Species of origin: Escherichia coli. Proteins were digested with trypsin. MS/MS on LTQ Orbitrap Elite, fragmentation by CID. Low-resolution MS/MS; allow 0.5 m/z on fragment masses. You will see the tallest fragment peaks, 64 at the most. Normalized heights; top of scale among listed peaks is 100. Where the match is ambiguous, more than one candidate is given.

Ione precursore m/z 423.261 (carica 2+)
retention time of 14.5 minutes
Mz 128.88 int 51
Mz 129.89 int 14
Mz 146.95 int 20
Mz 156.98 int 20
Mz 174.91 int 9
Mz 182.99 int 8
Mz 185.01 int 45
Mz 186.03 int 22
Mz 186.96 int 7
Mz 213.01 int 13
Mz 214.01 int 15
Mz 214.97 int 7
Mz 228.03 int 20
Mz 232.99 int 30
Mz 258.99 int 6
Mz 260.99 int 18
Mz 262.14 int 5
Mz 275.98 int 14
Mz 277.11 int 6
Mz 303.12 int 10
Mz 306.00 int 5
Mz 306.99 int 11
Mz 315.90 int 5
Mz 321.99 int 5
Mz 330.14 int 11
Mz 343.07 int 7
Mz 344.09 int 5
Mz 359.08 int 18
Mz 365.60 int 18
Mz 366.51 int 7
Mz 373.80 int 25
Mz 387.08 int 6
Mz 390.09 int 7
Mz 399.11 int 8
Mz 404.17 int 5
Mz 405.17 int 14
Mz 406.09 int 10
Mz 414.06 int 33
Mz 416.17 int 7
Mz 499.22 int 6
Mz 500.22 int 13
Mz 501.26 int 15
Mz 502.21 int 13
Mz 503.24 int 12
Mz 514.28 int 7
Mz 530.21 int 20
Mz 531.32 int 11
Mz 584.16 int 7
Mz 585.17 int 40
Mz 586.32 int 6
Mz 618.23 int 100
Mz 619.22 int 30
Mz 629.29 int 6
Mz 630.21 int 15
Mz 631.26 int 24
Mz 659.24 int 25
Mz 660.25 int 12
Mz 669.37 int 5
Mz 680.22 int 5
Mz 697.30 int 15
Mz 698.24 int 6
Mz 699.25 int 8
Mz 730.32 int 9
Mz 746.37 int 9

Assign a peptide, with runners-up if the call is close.
VKDLSGVK
Posterior probability: 99%

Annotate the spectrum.
ion	m/z
y1	146.95
y3	303.12
y4	390.09
y6	618.23
y7	746.37
y7 2+	373.80
b2	228.03
b3	343.07
b7	699.25
y1-H2O	128.88
precursor-H2O 2+	414.06
y6 isotope	619.22

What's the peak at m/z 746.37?
What appears at m/z 746.37 is y7, namely the last 7 residues (KDLSGVK), charge 1+.

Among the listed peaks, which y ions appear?
y1, y3, y4, y6 and y7.

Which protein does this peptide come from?
Penicillin-binding protein 1B (mrcB, P02919), residues 430 to 437.

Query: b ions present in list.
b2, b3 and b7.